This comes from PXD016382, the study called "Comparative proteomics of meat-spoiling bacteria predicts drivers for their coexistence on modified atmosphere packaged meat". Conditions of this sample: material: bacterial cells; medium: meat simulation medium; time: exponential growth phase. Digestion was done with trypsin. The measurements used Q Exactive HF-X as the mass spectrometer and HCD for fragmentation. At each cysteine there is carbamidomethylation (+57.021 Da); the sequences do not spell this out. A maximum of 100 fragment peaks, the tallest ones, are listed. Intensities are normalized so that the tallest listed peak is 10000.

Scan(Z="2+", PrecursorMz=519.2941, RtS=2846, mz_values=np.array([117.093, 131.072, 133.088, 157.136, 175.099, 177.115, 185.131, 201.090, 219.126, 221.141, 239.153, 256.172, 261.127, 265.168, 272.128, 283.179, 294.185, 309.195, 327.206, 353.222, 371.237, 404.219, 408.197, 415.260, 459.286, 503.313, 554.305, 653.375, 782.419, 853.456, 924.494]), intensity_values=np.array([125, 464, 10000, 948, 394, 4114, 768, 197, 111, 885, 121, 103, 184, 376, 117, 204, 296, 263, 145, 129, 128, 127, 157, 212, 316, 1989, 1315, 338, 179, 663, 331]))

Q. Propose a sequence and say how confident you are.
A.
* LAAEVPYFK - secure

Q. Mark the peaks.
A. 157.136 is a_2, 185.131 is b_2, 256.172 is b_3, 294.185 is y_2, 554.305 is y_4, 653.375 is y_5, 782.419 is y_6, 853.456 is y_7, 924.494 is y_8

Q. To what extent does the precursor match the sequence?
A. The error is +13.8 ppm relative to the theoretical m/z of 519.2869.

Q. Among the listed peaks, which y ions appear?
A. y2, y4, y5, y6, y7 and y8.

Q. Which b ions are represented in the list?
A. b2 and b3.